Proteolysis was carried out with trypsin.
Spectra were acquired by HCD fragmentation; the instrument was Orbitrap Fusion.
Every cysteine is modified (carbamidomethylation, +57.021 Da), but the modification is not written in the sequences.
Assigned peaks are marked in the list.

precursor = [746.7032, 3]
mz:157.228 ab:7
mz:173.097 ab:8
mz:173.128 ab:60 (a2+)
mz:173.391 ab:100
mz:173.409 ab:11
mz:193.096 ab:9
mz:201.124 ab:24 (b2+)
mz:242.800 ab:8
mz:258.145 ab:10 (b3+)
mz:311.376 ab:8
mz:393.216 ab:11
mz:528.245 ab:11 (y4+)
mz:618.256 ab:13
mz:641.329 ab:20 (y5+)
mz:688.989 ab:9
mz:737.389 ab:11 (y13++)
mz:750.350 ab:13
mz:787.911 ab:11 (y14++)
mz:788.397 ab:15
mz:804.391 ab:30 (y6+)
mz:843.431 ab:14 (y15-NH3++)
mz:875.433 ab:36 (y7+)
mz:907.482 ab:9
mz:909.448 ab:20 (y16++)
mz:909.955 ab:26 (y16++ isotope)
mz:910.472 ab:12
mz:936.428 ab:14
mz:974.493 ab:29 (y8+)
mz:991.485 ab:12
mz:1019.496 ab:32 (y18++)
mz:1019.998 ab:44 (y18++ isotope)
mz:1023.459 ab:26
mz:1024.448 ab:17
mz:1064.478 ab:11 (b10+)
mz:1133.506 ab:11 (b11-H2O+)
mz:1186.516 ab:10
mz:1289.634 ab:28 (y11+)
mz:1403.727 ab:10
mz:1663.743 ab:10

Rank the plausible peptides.
SLGYDQTAIDSIVAYIDEHK
ID confidence: very high
Alternative assignments: none close
Another precursor seems to contribute: SAFYSWASNMEAK [z=2] - y7+ 750.350, y8+ 936.428, y9+ 1023.459, y10+ 1186.516